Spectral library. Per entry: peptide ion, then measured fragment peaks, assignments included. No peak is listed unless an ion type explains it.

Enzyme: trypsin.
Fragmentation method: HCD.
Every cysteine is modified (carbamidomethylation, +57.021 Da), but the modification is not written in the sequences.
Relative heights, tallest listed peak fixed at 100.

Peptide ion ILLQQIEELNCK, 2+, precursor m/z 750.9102
1274.637/31 (y10)
1257.634/13 (y10-NH3)
1161.550/24 (y9)
1144.537/33 (y9-NH3)
1033.505/42 (y8)
1016.480/23 (y8-NH3)
905.443/40 (y7)
792.355/64 (y6)
663.312/23 (y5)
572.276/27 (y9-H2O++)
534.276/26 (y4)
483.296/17 (int(LLQQ))
421.185/29 (y3)
370.210/16 (int(LQQ))
355.235/10 (int(LLQ))
340.260/16 (b3)
307.144/23 (y2)
257.124/14 (int(QQ))
242.151/60 (int(LQ))
227.176/95 (b2)
199.181/100 (a2)
Confidence in the match: confident

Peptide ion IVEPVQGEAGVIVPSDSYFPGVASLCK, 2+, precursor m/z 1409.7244
2153.056/8 (y21)
1966.983/8 (y19)
1895.984/12 (y18)
1739.884/20 (y16)
1626.791/31 (y15)
1527.717/100 (y14)
1509.701/7 (y14-H2O)
1343.630/3 (y12)
1291.728/4 (b13)
1228.610/12 (y11)
1192.661/9 (b12)
1079.577/17 (b11)
1061.580/3 (b11-H2O)
980.512/16 (b10)
978.504/14 (y9)
962.500/4 (b10-H2O)
923.486/7 (b9)
831.440/84 (y8)
734.380/3 (y7)
723.403/5 (b7)
697.284/5 (int(PSDSYF))
666.384/8 (b6)
582.289/10 (int(PVQGEA))
578.299/15 (y5)
511.254/16 (int(PVQGE))
507.261/8 (y4)
454.233/3 (int(EPVQ))
342.204/6 (b3)
326.171/4 (int(VEP))
325.188/27 (int(PVQ))
315.129/4 (int(QGE))
307.144/8 (y2)
228.133/4 (int(VQ))
213.161/9 (b2)
197.129/3 (int(PV))
Confidence in the match: confident

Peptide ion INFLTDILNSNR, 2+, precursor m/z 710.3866
1306.681/8 (y11)
1045.569/36 (y9)
932.481/84 (y8)
831.426/30 (y7)
716.400/29 (y6)
603.322/25 (y5)
490.239/14 (y4)
375.204/38 (b3)
228.135/100 (b2)
211.109/15 (b2-NH3)
200.140/17 (a2)
175.119/19 (y1)
Confidence in the match: confident

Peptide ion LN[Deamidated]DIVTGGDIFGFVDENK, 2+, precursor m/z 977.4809
1497.733/19 (y14)
1398.664/61 (y13)
1298.614/31 (y12 isotope)
1297.611/29 (y12)
1240.575/22 (y11)
955.448/28 (y8)
808.381/31 (y7)
604.295/26 (y5)
556.304/14 (b5)
528.302/13 (a5)
457.235/15 (b4)
443.213/32 (int(N[Deamidated]DIV))
429.235/48 (a4)
344.145/100 (b3)
343.161/17 (int(GGDI))
261.159/19 (y2)
229.119/17 (b2)
213.160/14 (int(IV))
Confidence in the match: fairly confident

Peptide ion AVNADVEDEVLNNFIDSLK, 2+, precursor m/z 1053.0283
1535.774/100 (y13)
1406.730/50 (y12)
1162.643/43 (y10)
1063.584/86 (y9)
950.492/90 (y8)
722.416/38 (y6)
575.346/44 (y5)
471.223/82 (b5)
462.251/63 (y4)
400.186/41 (int(VNAD))
356.195/46 (b4)
301.114/72 (int(NAD))
285.157/73 (b3)
186.089/70 (int(NA))
171.113/47 (b2)
Confidence in the match: confident

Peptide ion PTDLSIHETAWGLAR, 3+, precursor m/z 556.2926
1241.643/9 (y11 isotope)
1240.646/8 (y11)
1153.617/11 (y10)
1040.526/72 (y9)
903.470/100 (y8)
885.449/8 (y8-H2O)
785.406/36 (y14++)
776.895/11 (y14-NH3++)
776.412/20 (y14-H2O++)
774.428/92 (y7)
734.882/26 (y13++)
677.369/21 (y12++)
673.383/37 (y6)
621.331/19 (y11++ isotope)
620.829/16 (y11++)
602.341/53 (y5)
520.770/49 (y9++)
514.254/15 (b5)
496.241/16 (b5-H2O)
447.224/21 (b8++)
427.225/11 (b4)
417.198/10 (int(TDLS))
416.261/34 (y4)
382.703/21 (b7++)
338.184/9 (int(SIH))
330.168/11 (int(TDL))
314.136/29 (b3)
296.125/9 (b3-H2O)
267.109/21 (int(HE))
251.151/14 (int(IH))
217.083/16 (int(TD))
201.124/22 (int(LS))
199.109/22 (b2)
189.087/9 (int(TD-CO))
175.120/31 (y1)
173.129/10 (int(LS-CO))
171.113/62 (a2)
159.092/21 (immonium W)
158.093/8 (y1-NH3)
Confidence in the match: confident